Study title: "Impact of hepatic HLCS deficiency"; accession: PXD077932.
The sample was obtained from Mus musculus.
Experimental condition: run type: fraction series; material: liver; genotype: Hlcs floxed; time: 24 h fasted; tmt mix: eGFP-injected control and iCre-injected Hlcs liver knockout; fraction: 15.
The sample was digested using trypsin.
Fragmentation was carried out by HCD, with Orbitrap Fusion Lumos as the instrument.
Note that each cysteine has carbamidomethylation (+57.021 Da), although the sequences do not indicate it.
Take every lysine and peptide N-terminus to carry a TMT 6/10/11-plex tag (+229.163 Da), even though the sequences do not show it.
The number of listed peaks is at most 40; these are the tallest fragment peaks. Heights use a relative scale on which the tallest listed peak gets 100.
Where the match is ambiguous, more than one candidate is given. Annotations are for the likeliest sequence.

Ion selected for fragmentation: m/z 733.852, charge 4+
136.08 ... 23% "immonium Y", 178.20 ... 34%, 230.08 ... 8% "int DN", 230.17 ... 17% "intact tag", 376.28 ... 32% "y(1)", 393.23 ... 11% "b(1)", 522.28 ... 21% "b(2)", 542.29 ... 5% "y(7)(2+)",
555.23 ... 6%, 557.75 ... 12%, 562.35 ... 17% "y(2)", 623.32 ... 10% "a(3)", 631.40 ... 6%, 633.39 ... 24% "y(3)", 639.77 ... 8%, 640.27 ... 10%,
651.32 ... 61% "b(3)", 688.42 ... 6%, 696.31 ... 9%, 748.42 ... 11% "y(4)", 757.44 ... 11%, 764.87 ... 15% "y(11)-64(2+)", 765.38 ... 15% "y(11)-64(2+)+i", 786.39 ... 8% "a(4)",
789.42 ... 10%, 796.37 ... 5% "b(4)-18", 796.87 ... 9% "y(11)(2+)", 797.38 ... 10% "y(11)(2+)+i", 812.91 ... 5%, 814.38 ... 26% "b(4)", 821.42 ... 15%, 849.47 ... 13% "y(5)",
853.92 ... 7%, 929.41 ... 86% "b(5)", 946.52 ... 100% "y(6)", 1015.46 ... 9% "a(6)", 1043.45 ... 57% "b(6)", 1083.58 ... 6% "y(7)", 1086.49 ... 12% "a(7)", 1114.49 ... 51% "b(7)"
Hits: {"YEEYDNAIITM[Oxidation]M[Oxidation]NHPTDAWK": "99%"}
Modifications: oxidation on M11 and oxidation on M12 | Monoisotopic mass: 2931.3825 Da | Explained intensity: 83% | Cleavages seen: 15 of 19 | Precursor neutral mass: 2931.379 Da